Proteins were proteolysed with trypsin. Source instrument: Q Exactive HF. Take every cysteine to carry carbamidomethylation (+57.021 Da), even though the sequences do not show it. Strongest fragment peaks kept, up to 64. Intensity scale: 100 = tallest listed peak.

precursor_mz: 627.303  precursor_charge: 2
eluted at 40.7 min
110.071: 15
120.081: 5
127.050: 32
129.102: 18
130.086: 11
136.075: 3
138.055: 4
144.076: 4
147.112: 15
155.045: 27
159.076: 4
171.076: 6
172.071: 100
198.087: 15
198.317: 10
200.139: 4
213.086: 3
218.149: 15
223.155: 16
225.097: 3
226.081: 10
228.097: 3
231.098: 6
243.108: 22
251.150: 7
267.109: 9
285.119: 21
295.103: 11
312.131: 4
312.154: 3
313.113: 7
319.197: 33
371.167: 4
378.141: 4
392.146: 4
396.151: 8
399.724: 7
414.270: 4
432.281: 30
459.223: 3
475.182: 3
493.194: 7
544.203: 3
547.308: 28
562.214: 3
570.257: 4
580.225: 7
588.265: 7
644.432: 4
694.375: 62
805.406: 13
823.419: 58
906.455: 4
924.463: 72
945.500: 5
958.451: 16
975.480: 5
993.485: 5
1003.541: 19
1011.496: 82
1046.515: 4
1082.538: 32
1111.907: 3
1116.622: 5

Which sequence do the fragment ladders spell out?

The precursor at m/z 627.303 with charge 2+ has a neutral mass of 1252.591 Da.

For the y series, read from the C-terminus and start from water plus a proton (19.018):
y1 147.112: +128.094 = K
y2 218.149: +71.037 = A
y3 319.197: +101.048 = T
y4 432.281: +113.084 = L/I
y5 547.308: +115.027 = D
y6 694.375: +147.067 = F
y7 823.419: +129.044 = E
y8 924.463: +101.044 = T
y9 1011.496: +87.033 = S
y10 1082.538: +71.042 = A
MH+ minus the last y ion: 171.06 = tentatively G + N, order unknown

The b-ion series, read from the N-terminus, with a start of 1.007 (one proton):
b2 172.071: +171.064 = tentatively G + N, order unknown
b3 243.108: +71.037 = A

What the steps support is [gap 171.064]ASTEFDLTAK; they leave the rest open. L stands for leucine or isoleucine, which have the same mass.

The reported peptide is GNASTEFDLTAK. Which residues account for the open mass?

GN accounts for the 171.064 gap (calc. 171.064).
Whole peptide: calculated 1252.594 Da, measured 1252.591.

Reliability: 0.99
Ions assigned: Imm-F 120.08, y(1)-H2O+ 129.10, y(1)-NH3+ 130.09, a(2)+ 144.08, y(1)+ 147.11, b(2)-NH3+ 155.05, internal-AS 159.08, b(2)+ 172.07, y(2)-H2O+ 200.14, internal-TE-H2O 213.09, y(2)+ 218.15, b(3)-H2O+ 225.10, b(3)-NH3+ 226.08, internal-TE 231.10, b(3)+ 243.11, b(4)-H2O+ 312.13, b(4)-NH3+ 313.11, y(3)+ 319.20, internal-EFD 392.15, y(4)-H2O+ 414.27, y(4)+ 432.28, internal-TEFD 493.19, y(5)+ 547.31, y(6)+ 694.38, y(7)-H2O+ 805.41, y(7)+ 823.42, y(8)-H2O+ 906.46, y(8)+ 924.46, y(9)-H2O+ 993.49, y(9)+ 1011.50, y(10)+ 1082.54